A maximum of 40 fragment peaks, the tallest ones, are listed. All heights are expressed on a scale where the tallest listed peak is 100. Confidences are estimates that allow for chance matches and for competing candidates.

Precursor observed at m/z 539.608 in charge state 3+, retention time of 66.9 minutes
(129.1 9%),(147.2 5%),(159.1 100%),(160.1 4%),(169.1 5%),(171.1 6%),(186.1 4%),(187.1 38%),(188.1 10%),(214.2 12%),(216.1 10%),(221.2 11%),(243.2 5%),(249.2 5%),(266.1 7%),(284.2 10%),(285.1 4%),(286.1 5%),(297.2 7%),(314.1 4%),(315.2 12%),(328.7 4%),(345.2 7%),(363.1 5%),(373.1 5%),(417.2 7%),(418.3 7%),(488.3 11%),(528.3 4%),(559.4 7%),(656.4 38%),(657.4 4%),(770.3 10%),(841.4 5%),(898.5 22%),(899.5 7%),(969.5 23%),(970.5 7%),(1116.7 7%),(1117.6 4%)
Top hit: SVVNTFAGANPAGFHK
Assignment confidence: confident
Modified residues: none; Share of listed intensity explained: 71%; Cleavages seen: 13 of 15; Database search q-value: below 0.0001; Protein: Aminopeptidase N (AB1Y20_008908, A0AB34K2L6); Protein positions: 822-837; Neutral mass: 1615.802 Da; Residues the ladder does not order: S1-V2, N4-T5
Peak assignments: 129.1 = y1-H2O; 147.2 = y1; 159.1 = a2; 169.1 = b2-H2O; 187.1 = b2; 216.1 = y3^2; 284.2 = y2; 286.1 = b3; 328.7 = y6^2; 488.3 = y4; 559.4 = y5; 656.4 = y6; 770.3 = y7; 841.4 = y8; 898.5 = y9; 899.5 = y9 13C; 969.5 = y10; 970.5 = y10 13C; 1116.7 = y11; 1117.6 = y11 13C

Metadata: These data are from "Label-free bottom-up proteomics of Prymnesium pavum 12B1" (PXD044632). The origin of the sample is Prymnesium parvum. Conditions of this sample: strain: 12B1; material: lyophilized cell pellet; extract: tryptic peptides (urea/SDS lysate). Digestion of the proteins employed trypsin. How were the spectra acquired? On Orbitrap Fusion, using HCD. Fragment tolerance: 0.5 m/z.